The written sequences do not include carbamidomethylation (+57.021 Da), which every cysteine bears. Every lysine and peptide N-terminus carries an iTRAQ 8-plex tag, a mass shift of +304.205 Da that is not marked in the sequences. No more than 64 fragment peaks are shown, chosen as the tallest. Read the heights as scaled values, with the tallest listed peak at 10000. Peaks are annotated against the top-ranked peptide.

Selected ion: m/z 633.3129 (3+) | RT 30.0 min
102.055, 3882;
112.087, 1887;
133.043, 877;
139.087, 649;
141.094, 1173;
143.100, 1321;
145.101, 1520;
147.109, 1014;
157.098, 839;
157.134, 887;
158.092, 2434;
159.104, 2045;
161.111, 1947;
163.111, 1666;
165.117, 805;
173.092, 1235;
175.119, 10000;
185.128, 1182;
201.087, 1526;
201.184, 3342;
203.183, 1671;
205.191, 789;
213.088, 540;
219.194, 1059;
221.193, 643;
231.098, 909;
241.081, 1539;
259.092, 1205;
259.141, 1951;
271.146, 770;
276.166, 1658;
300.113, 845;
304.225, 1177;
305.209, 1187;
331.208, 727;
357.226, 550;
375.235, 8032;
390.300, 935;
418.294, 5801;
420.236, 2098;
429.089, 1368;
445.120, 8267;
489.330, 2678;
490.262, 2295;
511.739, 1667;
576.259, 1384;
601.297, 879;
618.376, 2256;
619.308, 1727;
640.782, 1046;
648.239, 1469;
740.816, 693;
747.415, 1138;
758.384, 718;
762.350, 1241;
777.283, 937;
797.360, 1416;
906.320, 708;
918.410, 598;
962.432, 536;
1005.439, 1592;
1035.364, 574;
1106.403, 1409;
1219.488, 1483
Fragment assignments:
175.119 y(1)
375.235 y(3)
418.294 b(1)
102.055 Imm-E
489.330 b(2)
158.092 y(1)-NH3
490.262 y(4)
618.376 b(3)
259.141 y(2)-NH3
112.087 Imm-R-NH3
619.308 y(5)
511.739 y(8)²⁺
276.166 y(2)
1005.439 y(8)-NH3
241.081 int. EE-H2O
201.087 int. AE
576.259 y(9)²⁺
762.350 b(10)²⁺
173.092 int. AE-CO
259.092 int. EE
305.209 tag ion
747.415 b(4)
640.782 y(10)²⁺
390.300 a(1)
231.098 int. EE-CO
601.297 y(5)-H2O
133.043 Imm-C(cam)
758.384 y(6)-NH3
740.816 y(12)²⁺
918.410 y(7)-NH3
357.226 y(3)-H2O
Call: LAEEESCREDVTR, probability 0.99
Modifications: only the fixed ones | Precursor error: +0.8 ppm | Explained intensity: 58% | Cleavages seen: 10 of 12 | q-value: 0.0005 | Protein: Golgi apparatus protein 1 (Glg1, Q62638) | Location: 104-116 | Order not shown by the fragments: S6-R8

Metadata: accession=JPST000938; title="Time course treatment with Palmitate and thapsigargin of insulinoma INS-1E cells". Source species: Rattus rattus. Conditions of this sample: material: INS-1E insulinoma cells; strain: INS-1E. Proteins were cut into peptides with trypsin. Instrument = LTQ Orbitrap Velos; fragmentation = HCD.